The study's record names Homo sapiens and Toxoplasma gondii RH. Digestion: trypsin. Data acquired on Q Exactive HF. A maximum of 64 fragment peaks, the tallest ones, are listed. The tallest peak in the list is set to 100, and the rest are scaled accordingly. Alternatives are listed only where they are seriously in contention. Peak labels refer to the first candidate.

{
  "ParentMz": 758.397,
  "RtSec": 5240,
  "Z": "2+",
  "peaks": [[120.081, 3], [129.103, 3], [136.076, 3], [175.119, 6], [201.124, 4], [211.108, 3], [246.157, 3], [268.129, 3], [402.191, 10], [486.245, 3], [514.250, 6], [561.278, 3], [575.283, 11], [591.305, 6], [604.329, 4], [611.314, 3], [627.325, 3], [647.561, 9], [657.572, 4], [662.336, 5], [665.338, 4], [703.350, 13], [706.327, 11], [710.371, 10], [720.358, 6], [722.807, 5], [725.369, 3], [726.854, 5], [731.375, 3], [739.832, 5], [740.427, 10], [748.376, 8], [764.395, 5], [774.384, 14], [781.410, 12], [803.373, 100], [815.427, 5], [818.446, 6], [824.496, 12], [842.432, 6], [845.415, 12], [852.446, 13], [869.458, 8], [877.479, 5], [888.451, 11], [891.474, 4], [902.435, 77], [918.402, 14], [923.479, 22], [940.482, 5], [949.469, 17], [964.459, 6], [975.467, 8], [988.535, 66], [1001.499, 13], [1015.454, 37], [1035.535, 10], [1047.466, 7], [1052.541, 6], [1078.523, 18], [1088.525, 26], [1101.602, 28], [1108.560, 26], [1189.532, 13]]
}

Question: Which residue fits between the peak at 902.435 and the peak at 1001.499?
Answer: Difference 99.064, in line with valine (V) (residue mass 99.068).

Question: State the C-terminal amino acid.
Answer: Arginine, symbol R.

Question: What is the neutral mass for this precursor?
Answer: Using (m/z − 1.00728) × 2, the mass is 1514.779 Da.

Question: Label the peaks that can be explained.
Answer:
m/z 175.119: y1
m/z 201.124: b2
m/z 246.157: y2
m/z 845.415: y9
m/z 902.435: y10
m/z 1001.499: y11

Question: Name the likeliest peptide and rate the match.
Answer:
1. LSLNSVGAAAAAEDAR (firm, 99%)
Probable co-eluting peptide: QAPPHIELSNSSPDPMAEAER, 3+, precursor 759.36. Ions: y5 575.283, y7 803.373, y8 918.402, y9 1015.454